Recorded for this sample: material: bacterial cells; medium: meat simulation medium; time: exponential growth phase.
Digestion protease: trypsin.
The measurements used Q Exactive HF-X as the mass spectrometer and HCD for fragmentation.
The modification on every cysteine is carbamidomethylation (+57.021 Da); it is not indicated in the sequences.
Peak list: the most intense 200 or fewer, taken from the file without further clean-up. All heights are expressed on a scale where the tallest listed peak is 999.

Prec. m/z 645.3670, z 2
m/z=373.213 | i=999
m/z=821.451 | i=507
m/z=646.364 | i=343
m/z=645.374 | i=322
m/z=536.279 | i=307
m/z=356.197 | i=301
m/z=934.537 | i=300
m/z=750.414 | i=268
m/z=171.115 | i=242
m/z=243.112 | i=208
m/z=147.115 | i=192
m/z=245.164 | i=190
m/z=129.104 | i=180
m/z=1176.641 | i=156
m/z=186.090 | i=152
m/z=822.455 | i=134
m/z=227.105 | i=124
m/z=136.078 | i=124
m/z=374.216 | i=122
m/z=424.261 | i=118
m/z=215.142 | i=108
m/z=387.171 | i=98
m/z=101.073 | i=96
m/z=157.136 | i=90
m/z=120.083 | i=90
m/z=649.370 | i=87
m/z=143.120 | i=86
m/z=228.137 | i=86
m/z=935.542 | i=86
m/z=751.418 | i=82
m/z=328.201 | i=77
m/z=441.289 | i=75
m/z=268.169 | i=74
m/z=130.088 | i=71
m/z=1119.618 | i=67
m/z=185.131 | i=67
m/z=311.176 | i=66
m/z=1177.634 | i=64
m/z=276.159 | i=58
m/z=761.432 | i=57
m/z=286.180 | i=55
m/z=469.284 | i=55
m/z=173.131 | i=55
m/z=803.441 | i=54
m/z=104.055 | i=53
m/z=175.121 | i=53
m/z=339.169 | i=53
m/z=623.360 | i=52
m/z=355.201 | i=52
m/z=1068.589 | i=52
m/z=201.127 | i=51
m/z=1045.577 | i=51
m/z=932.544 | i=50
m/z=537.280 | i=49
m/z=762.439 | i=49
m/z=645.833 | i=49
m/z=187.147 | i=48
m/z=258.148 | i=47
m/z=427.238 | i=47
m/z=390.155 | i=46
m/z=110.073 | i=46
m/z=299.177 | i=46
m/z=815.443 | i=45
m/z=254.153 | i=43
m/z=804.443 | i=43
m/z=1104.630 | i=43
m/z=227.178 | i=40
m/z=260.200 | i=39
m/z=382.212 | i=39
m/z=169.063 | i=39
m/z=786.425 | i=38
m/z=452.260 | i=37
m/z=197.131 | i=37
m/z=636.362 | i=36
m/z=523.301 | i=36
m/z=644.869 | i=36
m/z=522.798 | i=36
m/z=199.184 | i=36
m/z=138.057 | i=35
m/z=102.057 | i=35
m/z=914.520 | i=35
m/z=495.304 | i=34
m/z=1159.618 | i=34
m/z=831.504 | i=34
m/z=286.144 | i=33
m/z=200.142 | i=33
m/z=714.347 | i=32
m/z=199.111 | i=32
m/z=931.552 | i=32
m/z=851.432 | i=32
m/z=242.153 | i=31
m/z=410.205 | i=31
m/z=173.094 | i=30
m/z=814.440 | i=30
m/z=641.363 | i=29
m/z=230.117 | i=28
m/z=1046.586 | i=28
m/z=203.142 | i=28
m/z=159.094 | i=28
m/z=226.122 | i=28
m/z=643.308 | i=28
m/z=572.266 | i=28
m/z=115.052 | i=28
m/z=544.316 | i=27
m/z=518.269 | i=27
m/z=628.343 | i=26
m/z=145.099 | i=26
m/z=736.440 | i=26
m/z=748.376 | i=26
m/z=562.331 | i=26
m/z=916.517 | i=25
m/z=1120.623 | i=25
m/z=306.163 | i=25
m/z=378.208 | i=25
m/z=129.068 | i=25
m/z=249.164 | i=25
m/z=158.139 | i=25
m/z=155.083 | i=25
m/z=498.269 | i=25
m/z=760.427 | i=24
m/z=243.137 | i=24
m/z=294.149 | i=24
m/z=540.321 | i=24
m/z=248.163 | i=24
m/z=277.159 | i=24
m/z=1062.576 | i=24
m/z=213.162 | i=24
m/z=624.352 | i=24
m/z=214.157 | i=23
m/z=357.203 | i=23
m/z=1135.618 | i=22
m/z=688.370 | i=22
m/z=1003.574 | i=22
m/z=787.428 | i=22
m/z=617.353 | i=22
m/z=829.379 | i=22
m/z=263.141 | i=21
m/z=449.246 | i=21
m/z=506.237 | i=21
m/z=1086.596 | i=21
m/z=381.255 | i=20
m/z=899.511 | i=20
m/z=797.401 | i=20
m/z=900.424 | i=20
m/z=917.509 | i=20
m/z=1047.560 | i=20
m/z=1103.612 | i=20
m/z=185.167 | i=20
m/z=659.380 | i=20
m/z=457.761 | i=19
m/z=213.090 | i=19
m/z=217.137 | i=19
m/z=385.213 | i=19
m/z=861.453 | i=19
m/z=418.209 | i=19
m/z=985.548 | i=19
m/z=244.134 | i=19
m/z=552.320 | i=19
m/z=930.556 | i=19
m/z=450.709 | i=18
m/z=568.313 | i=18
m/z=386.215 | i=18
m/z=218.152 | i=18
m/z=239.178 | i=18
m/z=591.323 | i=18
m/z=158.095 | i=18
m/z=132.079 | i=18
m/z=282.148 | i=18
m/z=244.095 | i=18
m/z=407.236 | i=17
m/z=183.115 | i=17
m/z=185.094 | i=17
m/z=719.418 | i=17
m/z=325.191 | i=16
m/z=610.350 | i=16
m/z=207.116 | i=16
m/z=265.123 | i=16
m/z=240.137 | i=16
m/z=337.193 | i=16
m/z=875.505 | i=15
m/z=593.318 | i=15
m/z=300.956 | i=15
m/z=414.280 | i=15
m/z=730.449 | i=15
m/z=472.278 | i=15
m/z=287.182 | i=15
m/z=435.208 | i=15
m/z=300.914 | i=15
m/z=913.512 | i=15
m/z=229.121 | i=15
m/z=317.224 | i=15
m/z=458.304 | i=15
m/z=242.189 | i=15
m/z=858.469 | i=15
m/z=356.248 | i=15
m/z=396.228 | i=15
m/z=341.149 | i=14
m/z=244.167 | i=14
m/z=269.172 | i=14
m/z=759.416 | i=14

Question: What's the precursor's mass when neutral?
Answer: M = (m/z − 1.00728) × 2 = 1288.719 Da.

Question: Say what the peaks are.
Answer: 101.07 = imm. Q, 102.06 = imm. E, 115.05 = internal GG, 129.10 = y1-H2O, 130.09 = y1-NH3, 136.08 = imm. Y, 143.12 = a2, 145.10 = internal AT-CO, 147.12 = y1, 155.08 = internal AT-H2O, 157.14 = internal LA-CO, 158.10 = internal GQ-CO, 158.14 = internal LA-CO iso1, 171.12 = b2, 173.09 = internal AT, 185.13 = internal LA, 186.09 = internal GQ, 187.15 = internal TL-CO, 197.13 = internal TL-H2O, 199.11 = internal PE-CO, 200.14 = a3, 214.16 = internal QL-CO, 215.14 = internal TL, 227.11 = internal PE, 228.14 = b3, 242.15 = internal QL, 243.11 = internal GGQ, 249.16 = internal LY-CO, 258.15 = y2-H2O, 268.17 = internal LAT-H2O, 269.17 = internal LAT-H2O iso1, 276.16 = y2, 277.16 = internal LY, 286.18 = internal LAT, 287.18 = internal LAT iso1, 299.18 = internal GQL, 328.20 = a4, 339.17 = b4-NH3, 355.20 = y3-H2O, 356.20 = b4, 357.20 = b4 iso1, 373.21 = y3, 374.22 = y3 iso1, 378.21 = internal TLY, 441.29 = a5, 449.25 = internal ATLY, 452.26 = b5-NH3, 469.28 = b5, 518.27 = y4-H2O, 522.80 = y9-H2O++, 523.30 = y9-H2O++ iso1, 536.28 = y4, 537.28 = y4 iso1, 540.32 = b6, 623.36 = b7-H2O, 636.36 = precursor-H2O++, 649.37 = y5, 736.44 = b8-H2O, 750.41 = y6, 751.42 = y6 iso1, 803.44 = y7-H2O, 804.44 = y7-H2O iso1, 821.45 = y7, 822.46 = y7 iso1, 899.51 = b9-H2O, 934.54 = y8, 935.54 = y8 iso1, 1045.58 = y9-NH3, 1046.59 = y9-NH3 iso1, 1119.62 = y10, 1120.62 = y10 iso1, 1159.62 = y11-NH3, 1176.64 = y11, 1177.63 = y11 iso1

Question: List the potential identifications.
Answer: LGGQLATLYPEK, confident, 99%

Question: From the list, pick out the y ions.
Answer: y1, y2, y3, y4, y5, y6, y7, y8, y10 and y11.